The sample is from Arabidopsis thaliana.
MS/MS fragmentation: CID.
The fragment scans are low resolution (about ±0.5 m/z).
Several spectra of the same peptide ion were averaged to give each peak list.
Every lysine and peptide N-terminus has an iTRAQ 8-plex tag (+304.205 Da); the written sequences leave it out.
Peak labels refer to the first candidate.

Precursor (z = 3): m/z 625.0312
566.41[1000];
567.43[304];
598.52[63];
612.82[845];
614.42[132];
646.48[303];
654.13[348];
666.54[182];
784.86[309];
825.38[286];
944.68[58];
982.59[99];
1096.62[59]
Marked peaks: 566.41: b2, 982.59: b6, 1096.62: b7, 612.82: b8^2, 567.43: b2 13C
Ranked matches:
#1 NFVPGYNQVVK, 90%
Backbone bonds with an ion: 4 of 10
Protein match: Formate dehydrogenase, chloroplastic/mitochondrial (FDH1, Q9S7E4)
Protein positions: 170-180
Protein's organism: Arabidopsis thaliana
Residues whose order the peaks leave open: N1-F2, V3-Y6, V9-K11